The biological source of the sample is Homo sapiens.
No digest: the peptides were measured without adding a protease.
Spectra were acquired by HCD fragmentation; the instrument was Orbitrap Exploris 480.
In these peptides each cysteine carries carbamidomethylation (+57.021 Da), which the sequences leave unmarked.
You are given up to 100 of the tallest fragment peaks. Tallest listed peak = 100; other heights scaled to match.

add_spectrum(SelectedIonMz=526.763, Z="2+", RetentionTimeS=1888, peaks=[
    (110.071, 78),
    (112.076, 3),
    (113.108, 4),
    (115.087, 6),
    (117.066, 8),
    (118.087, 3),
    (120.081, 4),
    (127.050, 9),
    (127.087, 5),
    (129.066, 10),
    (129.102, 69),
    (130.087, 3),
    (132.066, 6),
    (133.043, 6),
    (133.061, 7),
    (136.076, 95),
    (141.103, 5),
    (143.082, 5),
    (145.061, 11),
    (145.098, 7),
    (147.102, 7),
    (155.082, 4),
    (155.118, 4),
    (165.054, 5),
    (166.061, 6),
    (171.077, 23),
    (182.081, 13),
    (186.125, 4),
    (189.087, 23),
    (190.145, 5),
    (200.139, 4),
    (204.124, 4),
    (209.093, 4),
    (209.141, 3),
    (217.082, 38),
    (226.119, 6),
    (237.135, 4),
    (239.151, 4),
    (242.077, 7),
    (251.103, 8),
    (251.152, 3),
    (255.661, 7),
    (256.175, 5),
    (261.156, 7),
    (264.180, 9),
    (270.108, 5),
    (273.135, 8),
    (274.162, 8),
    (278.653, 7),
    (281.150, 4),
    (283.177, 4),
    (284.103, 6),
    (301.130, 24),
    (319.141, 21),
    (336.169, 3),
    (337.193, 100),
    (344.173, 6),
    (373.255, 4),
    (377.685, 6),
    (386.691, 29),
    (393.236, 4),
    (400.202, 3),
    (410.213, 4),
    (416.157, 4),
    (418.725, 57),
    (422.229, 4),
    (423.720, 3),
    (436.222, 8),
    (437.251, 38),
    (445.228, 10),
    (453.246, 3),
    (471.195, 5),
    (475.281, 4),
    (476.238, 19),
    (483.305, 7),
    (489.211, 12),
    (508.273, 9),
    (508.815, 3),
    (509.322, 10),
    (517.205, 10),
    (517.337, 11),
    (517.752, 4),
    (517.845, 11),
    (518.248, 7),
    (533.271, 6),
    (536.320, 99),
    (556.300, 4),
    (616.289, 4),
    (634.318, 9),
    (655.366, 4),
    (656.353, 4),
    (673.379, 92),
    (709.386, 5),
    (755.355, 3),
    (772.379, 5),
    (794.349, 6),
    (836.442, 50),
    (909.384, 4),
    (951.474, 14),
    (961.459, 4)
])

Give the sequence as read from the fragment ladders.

Charge 2+ and m/z 526.763 put the neutral mass of the precursor at 1051.511 Da.

y series, read from the C-terminus, beginning at water plus a proton (19.018):
y1 182.081: +163.063 = Y
y2 281.150: +99.069 = V
y3 437.251: +156.101 = R
y4 536.320: +99.069 = V
y5 673.379: +137.059 = H
y6 836.442: +163.063 = Y
y7 951.474: +115.032 = D
Taking the last y ion from MH+ leaves 101.04 = T

Stepping through the b ions from the N-terminus, beginning from a proton (1.007):
b2 217.082: +216.075 = possibly D + T, or E + S (order not shown)
b4 517.205: +300.123 = possibly H + Y, or N + W (order not shown)
b6 772.379: +255.174 = possibly R + V (order not shown)
The whole peptide (MH+ - H2O) lies 262.13 above the last b ion, matching possibly V + Y (order not shown)

Peptide match TDYHVRVY; calc. mass 1051.509 Da.

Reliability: 99%
Fragment ions:
y1: 182.081
y2: 281.150
y3: 437.251
y4: 536.320
y5: 673.379
y5^2+: 337.193
y6: 836.442
y6^2+: 418.725
y7: 951.474
y7^2+: 476.238
b2: 217.082
b4: 517.205
b6: 772.379
b6^2+: 386.691
b7^2+: 436.222
y5-NH3: 656.353
y6-NH3^2+: 410.213
b6-NH3: 755.355
b6-H2O^2+: 377.685
a2: 189.087
a4: 489.211
precursor-H2O^2+: 517.752
precursor-NH3^2+: 518.248
internal HV-CO: 209.141
internal HV: 237.135
internal VR: 256.175
internal YH-CO: 273.135
internal YH: 301.130
internal HVR: 393.236
internal YHV: 400.202
internal DYH: 416.157
internal YHVR: 556.300
imm(H): 110.071
imm(Y): 136.076
Another precursor seems to contribute: GSDCTTIHY (2+, m/z 527.22): b2 145.061, y2 319.141, y4 533.271, y5 634.318, y6 794.349, y7 909.384